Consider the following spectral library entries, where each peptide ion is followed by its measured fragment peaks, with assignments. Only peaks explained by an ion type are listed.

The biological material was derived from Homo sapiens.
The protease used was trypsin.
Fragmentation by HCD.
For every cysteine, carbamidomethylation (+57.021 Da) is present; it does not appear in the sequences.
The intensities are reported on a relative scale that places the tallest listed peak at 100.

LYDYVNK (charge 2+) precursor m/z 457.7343
801.373(21) y6
638.314(33) y5
442.161(9) internal YDY
392.182(3) b3
378.167(6) internal DYV
360.223(13) y3
279.099(18) internal YD
277.154(3) b2
261.156(38) y2
251.102(11) internal YD-CO
249.160(43) a2
244.130(8) y2-NH3
243.146(3) y2-H2O
214.119(3) internal VN
147.113(8) y1
136.076(100) immonium Y
130.086(4) y1-NH3
129.102(15) y1-H2O
Estimated confidence: almost certain, 99%

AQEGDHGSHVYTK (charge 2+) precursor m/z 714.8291
1181.501(40) b11
1018.434(39) b10
928.470(40) y8
919.374(49) b9
791.401(47) y7
705.827(39) precursor-H2O++
509.723(40) b10++
460.186(43) b9++
411.226(100) y3
248.160(75) y2
230.150(34) y2-H2O
200.103(81) b2
183.076(40) b2-NH3
147.112(71) y1
136.076(17) immonium Y
129.102(41) y1-H2O
Estimated confidence: almost certain, 99%

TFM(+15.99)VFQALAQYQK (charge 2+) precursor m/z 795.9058
1096.574(100) y9
949.525(51) y8
821.446(63) y7
750.411(38) y6
637.328(61) y5
438.236(37) y3
396.161(97) b3
221.128(60) a2
120.081(93) immonium F
Estimated confidence: almost certain, 99%